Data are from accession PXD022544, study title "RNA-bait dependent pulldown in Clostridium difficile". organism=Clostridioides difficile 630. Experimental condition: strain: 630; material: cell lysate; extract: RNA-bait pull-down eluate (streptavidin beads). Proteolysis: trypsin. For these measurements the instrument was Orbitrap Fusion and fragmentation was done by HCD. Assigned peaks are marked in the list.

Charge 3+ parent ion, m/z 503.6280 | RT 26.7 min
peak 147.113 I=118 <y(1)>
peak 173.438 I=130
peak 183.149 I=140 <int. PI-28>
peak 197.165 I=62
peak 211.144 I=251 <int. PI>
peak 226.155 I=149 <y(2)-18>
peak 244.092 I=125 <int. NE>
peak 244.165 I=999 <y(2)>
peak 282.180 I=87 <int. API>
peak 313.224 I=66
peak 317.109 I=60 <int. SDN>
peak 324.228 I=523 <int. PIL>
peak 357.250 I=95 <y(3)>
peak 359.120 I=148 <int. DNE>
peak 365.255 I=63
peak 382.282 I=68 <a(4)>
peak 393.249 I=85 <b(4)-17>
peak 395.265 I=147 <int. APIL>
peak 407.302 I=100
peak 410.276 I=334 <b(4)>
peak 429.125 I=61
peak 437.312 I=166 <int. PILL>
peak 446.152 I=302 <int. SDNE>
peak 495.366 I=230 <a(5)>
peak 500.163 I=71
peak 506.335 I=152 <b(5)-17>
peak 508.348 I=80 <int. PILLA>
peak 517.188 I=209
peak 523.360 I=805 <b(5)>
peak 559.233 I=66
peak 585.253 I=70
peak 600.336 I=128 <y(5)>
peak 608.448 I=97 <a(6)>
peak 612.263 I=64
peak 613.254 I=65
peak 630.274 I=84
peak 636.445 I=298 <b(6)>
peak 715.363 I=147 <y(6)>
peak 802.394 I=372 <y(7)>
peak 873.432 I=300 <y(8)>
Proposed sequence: KAPILLASDNEIPK
Certainty: almost certain, 99%
Modified residues: none | Chemical formula: C68H117N17O21 | Precursor error: +0.8 ppm | Bonds covered: 9 of 13 | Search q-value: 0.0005 | From protein: Cell wall binding protein cwp2 (cwp2, Q183M5) | Residues: 370-383 | Organism: Clostridioides difficile | Measured neutral mass: 1507.862 Da